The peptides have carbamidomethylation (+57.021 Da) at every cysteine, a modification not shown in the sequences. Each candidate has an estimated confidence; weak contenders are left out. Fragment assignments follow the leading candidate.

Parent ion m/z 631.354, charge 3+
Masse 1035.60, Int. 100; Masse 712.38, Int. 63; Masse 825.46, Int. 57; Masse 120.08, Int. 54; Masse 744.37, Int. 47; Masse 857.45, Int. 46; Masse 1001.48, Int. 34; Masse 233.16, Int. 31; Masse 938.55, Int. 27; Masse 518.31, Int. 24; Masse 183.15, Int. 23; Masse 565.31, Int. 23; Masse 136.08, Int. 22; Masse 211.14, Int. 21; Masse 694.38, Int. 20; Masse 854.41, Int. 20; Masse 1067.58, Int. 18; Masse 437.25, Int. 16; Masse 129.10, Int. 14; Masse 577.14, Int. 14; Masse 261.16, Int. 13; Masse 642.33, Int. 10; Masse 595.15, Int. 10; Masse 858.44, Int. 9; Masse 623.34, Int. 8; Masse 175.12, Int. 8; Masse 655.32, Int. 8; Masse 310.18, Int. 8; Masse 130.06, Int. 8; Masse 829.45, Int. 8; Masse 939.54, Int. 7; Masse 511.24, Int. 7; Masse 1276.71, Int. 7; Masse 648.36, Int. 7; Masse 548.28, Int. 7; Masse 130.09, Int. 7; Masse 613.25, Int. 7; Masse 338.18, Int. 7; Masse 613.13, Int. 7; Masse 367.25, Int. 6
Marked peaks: 120.08 = imm(F), 136.08 = imm(Y), 175.12 = y1+, 183.15 = int. IP-CO, 211.14 = int. IP, 233.16 = int. LF-CO, 261.16 = int. LF, 338.18 = y2+, 437.25 = y3+, 518.31 = y8++, 548.28 = y4-NH3+, 565.31 = y4+, 642.33 = int. PSWSAI, 655.32 = b6-H2O+, 712.38 = y5+, 744.37 = b7+, 825.46 = y6+, 829.45 = a8+, 857.45 = b8+, 938.55 = y7+, 1035.60 = y8+, 1067.58 = b10+
ID: KSPSWSAIPLLFQVYR - 99%
Mods: none | Molecular formula: C91H138N22O22 | Calculated mass: 1891.0356 Da | Share of listed intensity explained: 76% | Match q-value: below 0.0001 | From protein: Transmembrane protein (KIW84_053393, A0A9D4WT45) | Position in protein: 298-313 | Order taken from the database: K1-A7

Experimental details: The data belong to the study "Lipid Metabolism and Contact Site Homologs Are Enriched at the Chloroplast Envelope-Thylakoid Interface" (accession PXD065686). The biological material was derived from Lathyrus oleraceus. Sample details: material: chloroplast membrane fraction; extract: sucrose gradient membrane fraction, in-gel tryptic digest. Enzyme used for proteolysis: trypsin. Spectrometer: Orbitrap Eclipse.